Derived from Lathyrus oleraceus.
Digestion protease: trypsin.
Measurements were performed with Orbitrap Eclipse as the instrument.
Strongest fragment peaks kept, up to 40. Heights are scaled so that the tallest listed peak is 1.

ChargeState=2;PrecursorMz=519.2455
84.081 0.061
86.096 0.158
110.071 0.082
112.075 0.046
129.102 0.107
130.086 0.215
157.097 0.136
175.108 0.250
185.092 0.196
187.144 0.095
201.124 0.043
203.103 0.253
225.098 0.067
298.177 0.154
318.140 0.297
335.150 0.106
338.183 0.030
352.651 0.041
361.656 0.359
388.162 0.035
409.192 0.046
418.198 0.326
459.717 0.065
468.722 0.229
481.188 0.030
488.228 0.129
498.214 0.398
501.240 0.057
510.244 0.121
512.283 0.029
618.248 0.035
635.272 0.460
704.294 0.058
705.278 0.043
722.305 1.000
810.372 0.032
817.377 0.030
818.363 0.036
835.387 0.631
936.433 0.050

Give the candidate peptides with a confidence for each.
1) TTLSHYC(cam)R (99%)

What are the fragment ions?
y2 (335.150); y3 (498.214); y4 (635.272); y4 2+ (318.140); y5 (722.305); y5 2+ (361.656); y6 (835.387); y6 2+ (418.198); y7 (936.433); y7 2+ (468.722); b2 (203.103); y3-NH3 (481.188); y4-NH3 (618.248); y5-H2O (704.294); y5-NH3 (705.278); y5-H2O 2+ (352.651); y6-H2O (817.377); y6-NH3 (818.363); y6-H2O 2+ (409.192); y7-H2O 2+ (459.717); b2-H2O (185.092); b3-H2O (298.177); a2 (175.108); precursor-H2O 2+ (510.244); int(LS) (201.124); int(SH) (225.098); int(LSH) (338.183); int(SHY) (388.162); Imm-L/I (86.096); Imm-H (110.071)

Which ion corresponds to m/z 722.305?
That peak, m/z 722.305, is y5: the last 5 residues (SHYCR), charge 1+.

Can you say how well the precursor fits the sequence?
+0.4 ppm, based on a calculated m/z of 519.2453.

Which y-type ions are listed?
y2, y3, y4, y5, y6 and y7.

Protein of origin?
Ribulose bisphosphate carboxylase large chain (rbcL, P04717, Pisum sativum), residues 278 to 285 (not unique: other genes encoding it, 3).